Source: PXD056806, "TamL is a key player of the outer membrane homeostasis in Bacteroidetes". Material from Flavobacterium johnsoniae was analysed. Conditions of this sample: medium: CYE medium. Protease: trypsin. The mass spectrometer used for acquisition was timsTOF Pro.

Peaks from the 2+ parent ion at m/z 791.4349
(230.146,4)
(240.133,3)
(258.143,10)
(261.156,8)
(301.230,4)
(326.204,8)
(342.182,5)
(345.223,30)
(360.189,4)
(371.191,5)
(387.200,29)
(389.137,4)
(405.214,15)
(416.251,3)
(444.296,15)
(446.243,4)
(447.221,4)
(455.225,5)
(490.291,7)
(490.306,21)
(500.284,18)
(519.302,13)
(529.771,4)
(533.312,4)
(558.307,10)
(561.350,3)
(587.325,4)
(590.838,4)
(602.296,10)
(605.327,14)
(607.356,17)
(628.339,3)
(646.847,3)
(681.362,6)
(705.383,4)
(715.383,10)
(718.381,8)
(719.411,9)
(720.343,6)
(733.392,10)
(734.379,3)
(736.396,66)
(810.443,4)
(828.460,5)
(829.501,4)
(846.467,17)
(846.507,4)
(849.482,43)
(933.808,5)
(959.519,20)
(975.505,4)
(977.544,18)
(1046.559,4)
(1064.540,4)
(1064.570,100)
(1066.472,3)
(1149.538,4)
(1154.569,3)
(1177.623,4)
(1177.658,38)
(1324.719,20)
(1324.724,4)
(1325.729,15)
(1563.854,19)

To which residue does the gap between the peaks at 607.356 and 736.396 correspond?
Gap of 129.040 observed, consistent with residue mass 129.043 for glutamate (E).

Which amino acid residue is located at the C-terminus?
Arginine, symbol R.

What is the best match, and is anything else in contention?
- GSIFLSQLEYVIGR 99%

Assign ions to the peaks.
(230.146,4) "a(3)"
(240.133,3) "b(3)-H2O"
(258.143,10) "b(3)"
(261.156,8) "unknown"
(301.230,4) "unknown"
(326.204,8) "unknown"
(342.182,5) "unknown"
(345.223,30) "y(3)"
(360.189,4) "unknown"
(371.191,5) "int QLE"
(387.200,29) "b(4)-H2O"
(389.137,4) "unknown"
(405.214,15) "b(4)"
(416.251,3) "unknown"
(444.296,15) "y(4)"
(446.243,4) "unknown"
(447.221,4) "unknown"
(455.225,5) "unknown"
(490.291,7) "unknown"
(490.306,21) "unknown"
(500.284,18) "b(5)-H2O"
(519.302,13) "unknown"
(529.771,4) "unknown"
(533.312,4) "unknown"
(558.307,10) "unknown"
(561.350,3) "unknown"
(587.325,4) "b(6)-H2O"
(590.838,4) "unknown"
(602.296,10) "unknown"
(605.327,14) "b(6)"
(607.356,17) "y(5)"
(628.339,3) "unknown"
(646.847,3) "unknown"
(681.362,6) "unknown"
(705.383,4) "unknown"
(715.383,10) "b(7)-H2O"
(718.381,8) "y(6)-H2O"
(719.411,9) "y(12)^2+"
(720.343,6) "unknown"
(733.392,10) "b(7)"
(734.379,3) "unknown"
(736.396,66) "y(6)"
(810.443,4) "unknown"
(828.460,5) "b(8)-H2O"
(829.501,4) "unknown"
(846.467,17) "b(8)"
(846.507,4) "unknown"
(849.482,43) "y(7)"
(933.808,5) "unknown"
(959.519,20) "y(8)-H2O"
(975.505,4) "b(9)"
(977.544,18) "y(8)"
(1046.559,4) "y(9)-H2O"
(1064.540,4) "unknown"
(1064.570,100) "y(9)"
(1066.472,3) "unknown"
(1149.538,4) "unknown"
(1154.569,3) "unknown"
(1177.623,4) "unknown"
(1177.658,38) "y(10)"
(1324.719,20) "unknown"
(1324.724,4) "y(11)"
(1325.729,15) "unknown"
(1563.854,19) "unknown"

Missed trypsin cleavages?
None.